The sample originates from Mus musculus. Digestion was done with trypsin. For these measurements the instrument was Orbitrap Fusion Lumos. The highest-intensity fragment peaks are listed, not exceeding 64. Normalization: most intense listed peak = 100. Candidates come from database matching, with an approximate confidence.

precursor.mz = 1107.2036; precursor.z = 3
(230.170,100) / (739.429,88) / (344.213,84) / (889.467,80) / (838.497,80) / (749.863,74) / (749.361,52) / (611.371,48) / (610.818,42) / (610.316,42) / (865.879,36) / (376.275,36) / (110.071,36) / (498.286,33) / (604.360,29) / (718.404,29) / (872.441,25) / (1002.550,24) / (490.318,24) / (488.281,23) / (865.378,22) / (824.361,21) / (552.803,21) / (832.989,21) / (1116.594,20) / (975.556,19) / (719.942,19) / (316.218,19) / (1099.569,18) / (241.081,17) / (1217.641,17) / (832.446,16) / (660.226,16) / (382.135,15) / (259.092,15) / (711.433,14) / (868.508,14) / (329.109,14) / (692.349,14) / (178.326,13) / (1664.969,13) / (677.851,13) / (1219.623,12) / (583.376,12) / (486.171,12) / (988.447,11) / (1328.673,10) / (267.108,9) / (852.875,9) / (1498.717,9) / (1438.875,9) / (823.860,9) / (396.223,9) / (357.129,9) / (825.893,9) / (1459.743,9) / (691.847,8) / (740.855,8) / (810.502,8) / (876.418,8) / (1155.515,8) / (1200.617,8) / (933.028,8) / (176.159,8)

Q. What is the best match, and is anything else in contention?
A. {"[+229.1629]-NPGIQVHEDYDC[+45.9877]TLNQTNIGNNNNK[+229.1629]": "99%"}

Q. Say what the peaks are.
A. 110.071: imm H; 230.170: intact tag; 267.108: internal HE; 316.218: a1; 344.213: b1; 376.275: y1; 382.135: internal HED; 396.223: internal PGIQ; 488.281: b7 2+; 490.318: y2; 498.286: b3; 552.803: b8 2+; 583.376: a4; 604.360: y3; 610.316: b9 2+; 610.818: b9 2+ M+1; 611.371: b4; 691.847: b10 2+; 692.349: b10 2+ M+1; 711.433: a5; 718.404: y4; 739.429: b5; 740.855: b11-NH3 2+; 749.361: b11 2+; 749.863: b11 2+ M+1; 810.502: a6; 823.860: b12 2+; 832.446: y5; 838.497: b6; 865.378: b13-H2O 2+; 865.879: b13-H2O 2+ M+1; 872.441: y6-NH3; 889.467: y6; 975.556: b7; 1002.550: y7; 1099.569: y8-NH3; 1116.594: y8; 1200.617: y9-NH3; 1217.641: y9; 1219.623: b9; 1328.673: y10-NH3; 1459.743: y11

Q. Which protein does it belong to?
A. Protein mono-ADP-ribosyltransferase PARP3 (Parp3, Q3ULW8), residues 55 to 79.

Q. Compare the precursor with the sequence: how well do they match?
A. +3.8 ppm, based on a calculated m/z of 1107.1994.

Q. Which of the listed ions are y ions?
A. y1, y2, y3, y4, y5, y6, y7, y8, y9 and y11.